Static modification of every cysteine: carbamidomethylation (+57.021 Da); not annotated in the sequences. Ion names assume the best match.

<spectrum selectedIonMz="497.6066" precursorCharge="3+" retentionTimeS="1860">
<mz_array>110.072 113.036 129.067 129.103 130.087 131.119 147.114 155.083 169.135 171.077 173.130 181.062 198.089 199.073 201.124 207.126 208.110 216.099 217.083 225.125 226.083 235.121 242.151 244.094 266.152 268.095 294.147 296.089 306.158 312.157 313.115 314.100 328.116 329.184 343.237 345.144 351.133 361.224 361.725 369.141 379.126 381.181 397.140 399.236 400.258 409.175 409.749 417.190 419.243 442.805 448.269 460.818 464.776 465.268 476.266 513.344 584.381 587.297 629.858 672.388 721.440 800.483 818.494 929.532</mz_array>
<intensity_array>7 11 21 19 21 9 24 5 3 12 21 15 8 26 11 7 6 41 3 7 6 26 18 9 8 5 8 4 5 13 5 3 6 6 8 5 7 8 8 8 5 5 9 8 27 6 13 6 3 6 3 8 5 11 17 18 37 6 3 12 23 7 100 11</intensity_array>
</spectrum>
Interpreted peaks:
- 147.114: y1+ +K
- 343.237: y3+ +PV
- 400.258: y4+ +G
- 513.344: y5+ +L
- 584.381: y6+ +A
- 721.440: y7+ +H
- 361.224: y7++
- 818.494: y8+ +P
- 409.749: y8++
- 216.099: b2+ +TN
- 345.144: b3+ +E
- 129.103: y1-H2O+
- 130.087: y1-NH3+
- 929.532: y9-NH3+
- 465.268: y9-NH3++
- 198.089: b2-H2O+
- 199.073: b2-NH3+
- 328.116: b3-NH3+
- 155.083: int. GP
- 173.130: int. SL-CO
- 201.124: int. SL
- 207.126: int. PH-CO
- 217.083: int. ES
- 226.083: int. NE-H2O
- 235.121: int. PH
- 242.151: int. LQ
- 244.094: int. NE
- 306.158: int. PHA
- 329.184: int. SLQ
- 419.243: int. PHAL
- 476.266: int. LQPH
- 110.072: imm(H)
Best candidate: TNESLQPHALGPVK, very high, 99%
Elemental formula: C65H107N19O21
Monoisotopic mass: 1489.7889 Da
Precursor error: +6.1 ppm
Share of listed intensity explained: 70%
Cleavages seen: 9 of 13
Precursor neutral mass: 1489.798 Da

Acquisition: The origin of the sample is Homo sapiens. The experiment used HCD for fragmentation.